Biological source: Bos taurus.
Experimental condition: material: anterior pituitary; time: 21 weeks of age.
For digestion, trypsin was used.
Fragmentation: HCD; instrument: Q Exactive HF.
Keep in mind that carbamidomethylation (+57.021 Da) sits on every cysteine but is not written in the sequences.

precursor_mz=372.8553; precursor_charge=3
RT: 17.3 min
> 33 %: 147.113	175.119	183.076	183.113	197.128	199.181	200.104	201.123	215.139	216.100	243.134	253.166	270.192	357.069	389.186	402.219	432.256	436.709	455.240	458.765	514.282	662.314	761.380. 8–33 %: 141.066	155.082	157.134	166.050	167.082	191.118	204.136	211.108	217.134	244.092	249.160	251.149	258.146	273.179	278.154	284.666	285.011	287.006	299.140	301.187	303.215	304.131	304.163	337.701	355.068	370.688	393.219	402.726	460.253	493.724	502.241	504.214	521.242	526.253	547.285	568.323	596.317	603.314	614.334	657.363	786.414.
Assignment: IRYYNEMK (firm)
Modified residues: none; Chemical formula: C50H77N13O14S; Theoretical neutral mass: 1115.5434 Da; Bonds covered: 6 of 7; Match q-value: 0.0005
Peak identities:
- y(1), 147.11
- b(3)^2, 217.13
- b(2)-17, 253.17
- b(2), 270.19
- y(2), 278.15
- y(3)-18, 389.19
- y(7)-17^2, 493.72
- y(7)^2, 502.24
- y(4)-17, 504.21
- y(4), 521.24
- a(4), 568.32
- b(4), 596.32
Looks chimeric with: LIEVDDERK/3 at m/z 372.87, with y(2) 303.22, y(3) 432.26, y(4) 547.29, y(5) 662.31, y(6) 761.38